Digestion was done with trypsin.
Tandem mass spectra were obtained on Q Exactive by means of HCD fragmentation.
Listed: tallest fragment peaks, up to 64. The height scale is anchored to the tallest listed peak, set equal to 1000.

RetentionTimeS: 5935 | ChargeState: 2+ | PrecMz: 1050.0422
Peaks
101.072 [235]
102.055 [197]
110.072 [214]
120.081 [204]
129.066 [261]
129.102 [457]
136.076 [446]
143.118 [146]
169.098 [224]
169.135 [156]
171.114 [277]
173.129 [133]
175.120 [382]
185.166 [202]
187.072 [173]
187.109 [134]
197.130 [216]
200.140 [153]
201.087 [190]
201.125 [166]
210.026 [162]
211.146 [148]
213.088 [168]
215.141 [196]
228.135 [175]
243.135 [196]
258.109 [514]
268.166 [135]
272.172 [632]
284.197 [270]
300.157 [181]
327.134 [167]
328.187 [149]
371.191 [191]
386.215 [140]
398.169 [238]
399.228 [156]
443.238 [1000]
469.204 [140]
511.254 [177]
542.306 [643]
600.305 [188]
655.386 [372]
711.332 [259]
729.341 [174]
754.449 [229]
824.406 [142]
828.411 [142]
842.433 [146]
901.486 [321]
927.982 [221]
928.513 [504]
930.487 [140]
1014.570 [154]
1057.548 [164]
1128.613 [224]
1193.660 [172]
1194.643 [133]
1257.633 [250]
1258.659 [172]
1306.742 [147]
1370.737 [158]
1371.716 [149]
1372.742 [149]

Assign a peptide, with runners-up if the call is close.
AGELSAAELENLM(+15.99)VIVGNPR 0.99

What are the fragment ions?
  443.238 y4
  542.306 y5
  272.172 y2
  258.109 b3
  175.120 y1
  655.386 y6
  901.486 y8
  129.066 b2
  711.332 b8-H2O
  101.072 a2
  754.449 y7
  1128.613 y10
  102.055 E immonium
  243.135 int. EL
  215.141 int. EL-CO
  371.191 b4
  201.087 int. AE
  600.305 b7
  300.157 int. GEL
  511.254 b6-H2O
  228.135 int. NL
  729.341 b8
  187.072 int. GE
  1193.660 y11-CH4SO
  201.125 int. LS
  1370.737 y12
  1014.570 y9
  200.140 int. NL-CO
  1306.742 y12-CH4SO
  842.433 b9
  824.406 b9-H2O
  386.215 y3
  173.129 int. LS-CO

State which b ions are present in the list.
b2, b3, b4, b7, b8 and b9.

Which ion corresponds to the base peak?
The peak at m/z 443.238 comes from y4, that is, the last 4 residues (GNPR), charge 1+.

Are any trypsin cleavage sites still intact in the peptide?
None.

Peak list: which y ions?
y1, y2, y3, y4, y5, y6, y7, y8, y9, y10 and y12.